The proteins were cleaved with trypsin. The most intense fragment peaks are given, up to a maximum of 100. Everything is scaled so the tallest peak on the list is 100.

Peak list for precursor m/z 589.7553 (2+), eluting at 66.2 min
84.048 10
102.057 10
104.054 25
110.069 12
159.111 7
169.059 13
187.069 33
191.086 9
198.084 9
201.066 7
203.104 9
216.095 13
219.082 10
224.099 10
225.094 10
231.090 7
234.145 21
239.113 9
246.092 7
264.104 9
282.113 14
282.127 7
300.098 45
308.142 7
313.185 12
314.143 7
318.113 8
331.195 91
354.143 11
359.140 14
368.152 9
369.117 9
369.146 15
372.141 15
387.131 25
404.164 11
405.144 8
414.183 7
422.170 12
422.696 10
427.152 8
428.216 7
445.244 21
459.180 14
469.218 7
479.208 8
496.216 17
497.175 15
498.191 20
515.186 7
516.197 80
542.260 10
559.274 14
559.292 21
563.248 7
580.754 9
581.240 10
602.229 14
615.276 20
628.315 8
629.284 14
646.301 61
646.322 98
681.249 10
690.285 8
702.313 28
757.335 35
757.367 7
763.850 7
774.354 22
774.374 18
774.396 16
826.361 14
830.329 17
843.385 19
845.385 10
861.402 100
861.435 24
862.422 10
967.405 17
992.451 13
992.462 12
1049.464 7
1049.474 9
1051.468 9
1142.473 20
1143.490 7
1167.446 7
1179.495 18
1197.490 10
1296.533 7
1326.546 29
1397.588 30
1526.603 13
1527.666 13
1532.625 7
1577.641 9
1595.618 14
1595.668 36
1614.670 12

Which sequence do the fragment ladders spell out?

The precursor m/z of 589.7553 at charge 2+ translates to a neutral mass of 1177.496 Da.

Starting from water plus a proton (19.018), the y series reads from the C-terminus:
y2 234.145: +215.127 = possibly K + S (order not shown)
y3 331.195: +97.050 = P
y4 445.244: +114.049 = N
y5 559.292: +114.048 = N
y6 646.322: +87.030 = S
y7 774.374: +128.052 = Q
y8 861.402: +87.028 = S
y9 992.451: +131.049 = M
y10 1049.464: +57.013 = G
End of the y ladder to MH+: 129.04 = E

b ladder (N-terminus first), start = proton (1.007):
b ion 187.069: +186.062 = possibly W, or A + D, or E + G (order not shown)
b ion 318.113: +131.044 = M
b ion 405.144: +87.031 = S

Combined: EGMSQSNNP[gap 215.127]. These steps give only the mass of each gap.

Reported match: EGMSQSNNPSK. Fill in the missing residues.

The gap of 215.127 is SK, calculated 215.127.
Calculated mass 1177.503 Da; observed 1177.496 Da.

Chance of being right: 99%
Fragment annotation:
* 102.057 = a(1)
* 104.054 = immonium M
* 169.059 = b(2)-18
* 187.069 = b(2)
* 234.145 = y(2)
* 300.098 = b(3)-18
* 313.185 = y(3)-18
* 318.113 = b(3)
* 331.195 = y(3)
* 387.131 = b(4)-18
* 405.144 = b(4)
* 422.696 = y(8)-17^2
* 428.216 = y(4)-17
* 445.244 = y(4)
* 515.186 = b(5)-18
* 542.260 = y(5)-17
* 559.292 = y(5)
* 580.754 = prec-18^2
* 581.240 = prec-17^2
* 602.229 = b(6)-18
* 628.315 = y(6)-18
* 629.284 = y(6)-17
* 646.322 = y(6)
* 757.335 = y(7)-17
* 774.374 = y(7)
* 843.385 = y(8)-18
* 861.402 = y(8)
* 992.451 = y(9)
* 1049.464 = y(10)